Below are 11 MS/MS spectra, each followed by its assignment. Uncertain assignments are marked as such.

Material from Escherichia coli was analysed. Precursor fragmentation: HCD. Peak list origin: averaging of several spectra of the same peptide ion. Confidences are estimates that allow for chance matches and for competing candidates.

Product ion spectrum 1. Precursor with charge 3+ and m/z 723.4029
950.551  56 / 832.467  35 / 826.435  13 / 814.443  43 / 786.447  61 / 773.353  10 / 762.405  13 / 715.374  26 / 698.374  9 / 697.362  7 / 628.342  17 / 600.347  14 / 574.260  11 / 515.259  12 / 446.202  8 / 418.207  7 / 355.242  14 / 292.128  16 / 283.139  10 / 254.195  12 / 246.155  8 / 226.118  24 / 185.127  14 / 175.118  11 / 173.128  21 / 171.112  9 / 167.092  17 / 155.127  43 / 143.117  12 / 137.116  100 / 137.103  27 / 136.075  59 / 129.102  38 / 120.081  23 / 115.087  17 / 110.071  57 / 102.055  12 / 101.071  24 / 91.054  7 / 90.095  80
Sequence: GR(+10)YQISVKPQGYQQAVTVK(+8)
Confidence: 0.90
Protein's organism: Escherichia coli
Explained peaks: Imm-Q (101.071) | Imm-Y (136.075) | y1-H2O (137.116) | y1 (155.127) | y2 (254.195) | internal PQG (283.139) | y3 (355.242) | internal PQGY (446.202) | b4 (515.259) | internal PQGYQ (574.260) | a5 (600.347) | b5 (628.342) | b6-H2O (697.362) | b6 (715.374) | a7 (786.447) | b7 (814.443)

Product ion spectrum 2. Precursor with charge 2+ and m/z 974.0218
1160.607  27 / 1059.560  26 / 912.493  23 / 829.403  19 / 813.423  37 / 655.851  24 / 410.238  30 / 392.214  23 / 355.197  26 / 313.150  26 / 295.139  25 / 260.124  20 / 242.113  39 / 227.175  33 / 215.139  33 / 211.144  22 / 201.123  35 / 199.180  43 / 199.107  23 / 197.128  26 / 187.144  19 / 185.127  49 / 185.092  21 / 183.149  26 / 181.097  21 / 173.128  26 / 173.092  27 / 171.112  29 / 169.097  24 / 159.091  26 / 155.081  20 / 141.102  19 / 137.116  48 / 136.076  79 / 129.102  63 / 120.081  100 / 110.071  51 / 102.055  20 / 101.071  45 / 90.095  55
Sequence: LLTPSQFTFVFQQPQR(+10)
Confidence: 0.90
Protein's organism: Escherichia coli
Explained peaks: Imm-Q (101.071) | Imm-F (120.081) | y1 (185.127) | a2 (199.180) | b2 (227.175) | internal PSQ-H2O (295.139) | internal PSQ (313.150) | y3 (410.238) | y6 (813.423) | y7 (912.493) | y8 (1059.560) | y9 (1160.607)

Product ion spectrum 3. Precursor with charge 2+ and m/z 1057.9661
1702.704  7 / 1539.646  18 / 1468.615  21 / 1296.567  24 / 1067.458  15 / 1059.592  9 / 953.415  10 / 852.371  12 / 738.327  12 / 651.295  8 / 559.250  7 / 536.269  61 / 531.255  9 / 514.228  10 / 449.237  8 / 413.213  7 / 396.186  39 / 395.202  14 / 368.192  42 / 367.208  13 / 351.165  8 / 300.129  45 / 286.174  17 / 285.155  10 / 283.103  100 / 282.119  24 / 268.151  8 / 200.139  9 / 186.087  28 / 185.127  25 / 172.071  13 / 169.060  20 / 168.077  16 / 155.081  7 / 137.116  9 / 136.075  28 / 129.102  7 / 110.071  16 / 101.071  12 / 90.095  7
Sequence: QGNLYAGDTQNTNSDSYTR(+10)
Confidence: 0.99
Protein's organism: Escherichia coli
Explained peaks: a1 (101.071) | Imm-Y (136.075) | b2-H2O (168.077) | b2-NH3 (169.060) | internal GN (172.071) | y1 (185.127) | b2 (186.087) | b3-H2O (282.119) | b3-NH3 (283.103) | internal GNL (285.155) | y2 (286.174) | b3 (300.129) | b4-H2O (395.202) | b4-NH3 (396.186) | b4 (413.213) | y3 (449.237) | y4 (536.269) | b5-NH3 (559.250) | y5 (651.295) | y6 (738.327) | y7 (852.371) | y8 (953.415) | y9 (1067.458) | y11 (1296.567) | y13 (1468.615) | y14 (1539.646) | y15 (1702.704)

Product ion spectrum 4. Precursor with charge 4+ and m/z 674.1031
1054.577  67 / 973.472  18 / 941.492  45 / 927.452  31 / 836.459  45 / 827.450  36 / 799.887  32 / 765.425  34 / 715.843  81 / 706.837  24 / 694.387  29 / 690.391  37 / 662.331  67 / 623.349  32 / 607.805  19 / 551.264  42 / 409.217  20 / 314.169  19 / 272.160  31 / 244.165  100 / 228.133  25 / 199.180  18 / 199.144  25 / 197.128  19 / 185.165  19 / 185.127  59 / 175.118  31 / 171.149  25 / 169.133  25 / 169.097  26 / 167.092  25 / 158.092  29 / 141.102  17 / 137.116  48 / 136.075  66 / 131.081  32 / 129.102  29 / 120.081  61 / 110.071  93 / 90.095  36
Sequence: YELHHH(cam)VQITDPAIVAAATLSHR(cam)
Confidence: 0.25
Other possibilities: YELH(cam)HHVQITDPAIVAAATLSHR(cam) - 0.25; YELHH(cam)HVQITDPAIVAAATLSHR(cam) - 0.25; YE(cam)LHHHVQITDPAIVAAATLSHR(cam) - 0.10
Localization is not certain.
Protein's organism: Escherichia coli
Explained peaks, assuming the first: Imm-H (110.071) | Imm-Y (136.075) | b8²⁺ (551.264) | b9²⁺ (607.805) | b11-H2O²⁺ (706.837) | b11²⁺ (715.843) | b13²⁺ (799.887)

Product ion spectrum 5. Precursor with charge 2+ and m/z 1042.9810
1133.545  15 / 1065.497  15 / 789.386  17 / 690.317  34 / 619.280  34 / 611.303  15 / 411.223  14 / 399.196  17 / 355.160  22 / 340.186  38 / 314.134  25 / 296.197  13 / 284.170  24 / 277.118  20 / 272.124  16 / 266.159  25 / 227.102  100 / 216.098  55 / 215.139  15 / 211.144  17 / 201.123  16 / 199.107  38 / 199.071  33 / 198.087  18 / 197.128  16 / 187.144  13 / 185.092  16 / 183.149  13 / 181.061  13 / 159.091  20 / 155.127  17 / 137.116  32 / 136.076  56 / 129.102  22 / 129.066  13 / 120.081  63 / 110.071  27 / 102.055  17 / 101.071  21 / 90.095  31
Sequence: N(deam)TSPEIAEAIFEVAGYDEK(deam)
Confidence: 0.60
Explained peaks: Imm-E (102.055) | Imm-F (120.081) | Imm-Y (136.076) | b2-H2O (199.071)

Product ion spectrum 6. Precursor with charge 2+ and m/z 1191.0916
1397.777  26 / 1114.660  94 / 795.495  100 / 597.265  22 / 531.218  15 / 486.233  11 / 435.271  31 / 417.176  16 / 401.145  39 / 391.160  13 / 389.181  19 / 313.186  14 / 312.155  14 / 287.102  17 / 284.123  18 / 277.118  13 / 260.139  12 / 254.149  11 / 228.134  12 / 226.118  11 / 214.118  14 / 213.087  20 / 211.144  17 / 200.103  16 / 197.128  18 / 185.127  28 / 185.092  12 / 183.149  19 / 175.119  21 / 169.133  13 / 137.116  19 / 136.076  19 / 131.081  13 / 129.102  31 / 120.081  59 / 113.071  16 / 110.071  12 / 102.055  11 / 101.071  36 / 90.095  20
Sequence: AAGVETEVF(deam)FEVEADPTLSIVR(cit)
Confidence: 0.60
Explained peaks: Imm-E (102.055) | Imm-F (120.081) | b3 (200.103)

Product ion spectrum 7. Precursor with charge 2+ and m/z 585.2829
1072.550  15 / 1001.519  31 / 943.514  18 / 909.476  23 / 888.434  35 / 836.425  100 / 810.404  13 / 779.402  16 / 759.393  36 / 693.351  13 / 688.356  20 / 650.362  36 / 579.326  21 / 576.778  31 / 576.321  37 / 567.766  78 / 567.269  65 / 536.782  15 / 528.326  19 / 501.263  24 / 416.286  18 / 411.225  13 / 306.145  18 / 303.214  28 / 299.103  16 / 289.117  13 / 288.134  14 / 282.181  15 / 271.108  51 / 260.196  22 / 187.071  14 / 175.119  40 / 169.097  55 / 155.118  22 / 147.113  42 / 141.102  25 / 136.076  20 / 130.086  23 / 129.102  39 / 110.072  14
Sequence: (ac)-QYGEAFEKR
Confidence: 0.99
Protein's organism: Escherichia coli
Explained peaks: Imm-Y (136.076) | y1 (175.119) | y2 (303.214) | a2 (306.145) | y4 (579.326) | y5 (650.362) | y6 (779.402) | y7 (836.425)

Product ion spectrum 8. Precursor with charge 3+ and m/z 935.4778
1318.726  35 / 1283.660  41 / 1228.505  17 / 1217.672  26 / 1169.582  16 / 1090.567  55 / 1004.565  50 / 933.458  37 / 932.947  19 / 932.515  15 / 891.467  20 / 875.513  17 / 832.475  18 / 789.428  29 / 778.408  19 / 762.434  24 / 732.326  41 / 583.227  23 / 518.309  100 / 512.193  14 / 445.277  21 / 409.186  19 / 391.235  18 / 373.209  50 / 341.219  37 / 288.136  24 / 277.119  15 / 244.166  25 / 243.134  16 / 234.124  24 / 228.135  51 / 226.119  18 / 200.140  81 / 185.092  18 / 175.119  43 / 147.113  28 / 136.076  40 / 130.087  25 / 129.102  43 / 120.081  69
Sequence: GLQLIGWRDM(ox)QHALDYLFADGQLK
Confidence: 0.50
Other possibilities: GLQLIGW(ox)RDMQHALDYLFADGQLK - 0.10
Localization is not certain.
Explained peaks, assuming the first: Imm-F (120.081) | y1-H2O (129.102) | y1-NH3 (130.087) | Imm-Y (136.076) | y1 (147.113) | y4 (445.277) | y7 (778.408) | y10 (1169.582)

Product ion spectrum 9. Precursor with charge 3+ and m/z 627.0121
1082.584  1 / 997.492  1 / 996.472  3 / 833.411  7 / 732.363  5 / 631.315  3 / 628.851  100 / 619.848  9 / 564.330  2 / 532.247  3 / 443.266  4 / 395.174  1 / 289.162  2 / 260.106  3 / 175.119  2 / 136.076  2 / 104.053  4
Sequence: LKIIRAGMYTTVQDGGR
Confidence: 0.90
Protein's organism: Escherichia coli
Explained peaks: Imm-M (104.053) | Imm-Y (136.076) | y1 (175.119) | internal AGM (260.106) | y3 (289.162) | y5 (532.247) | y6 (631.315) | y7 (732.363) | y8 (833.411) | y9 (996.472) | y9 M+1 (997.492)

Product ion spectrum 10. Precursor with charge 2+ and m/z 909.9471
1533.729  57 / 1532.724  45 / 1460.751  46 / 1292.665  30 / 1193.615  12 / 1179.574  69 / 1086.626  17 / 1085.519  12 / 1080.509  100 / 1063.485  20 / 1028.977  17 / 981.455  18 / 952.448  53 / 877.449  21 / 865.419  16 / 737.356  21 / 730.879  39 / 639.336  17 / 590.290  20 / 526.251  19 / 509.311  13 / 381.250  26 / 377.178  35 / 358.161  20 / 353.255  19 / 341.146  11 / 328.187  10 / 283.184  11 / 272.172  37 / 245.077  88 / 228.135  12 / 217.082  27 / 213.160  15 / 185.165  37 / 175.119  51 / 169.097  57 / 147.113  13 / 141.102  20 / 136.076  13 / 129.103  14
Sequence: DELPALVQ(deam)SQFNVSDR
Confidence: 0.99
Protein's organism: Escherichia coli
Explained peaks: y1 (175.119) | a2 (217.082) | b2 (245.077) | b3 (358.161) | y3 (377.178) | internal PALV (381.250) | b5 (526.251) | y5 (590.290) | b6 (639.336) | y6 (737.356) | y7 (865.419) | y8 (952.448) | y9-H2O (1063.485)

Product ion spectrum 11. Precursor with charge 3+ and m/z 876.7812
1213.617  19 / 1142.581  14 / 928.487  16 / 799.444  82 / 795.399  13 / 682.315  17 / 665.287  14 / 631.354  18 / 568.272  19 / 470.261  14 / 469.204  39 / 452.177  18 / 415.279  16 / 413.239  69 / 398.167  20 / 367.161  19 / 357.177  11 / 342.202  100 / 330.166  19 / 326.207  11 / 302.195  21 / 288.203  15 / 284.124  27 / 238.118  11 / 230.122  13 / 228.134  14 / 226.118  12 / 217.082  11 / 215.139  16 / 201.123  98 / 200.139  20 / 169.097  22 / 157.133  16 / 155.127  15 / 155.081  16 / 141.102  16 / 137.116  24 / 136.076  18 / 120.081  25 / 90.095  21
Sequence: DLLAITPGENAVN(deam)IADVEPASELFK(deam)
Confidence: 0.30
Other possibilities: DLLAITPGEN(deam)AVNIADVEPASELFK(deam) - 0.25
Localization is not certain.
Explained peaks, assuming the first: Imm-F (120.081) | a2 (201.123) | internal PGE (284.124) | internal SEL (330.166) | b3 (342.202) | internal PGEN (398.167) | b4 (413.239) | internal PGENA (469.204) | y10²⁺ (568.272)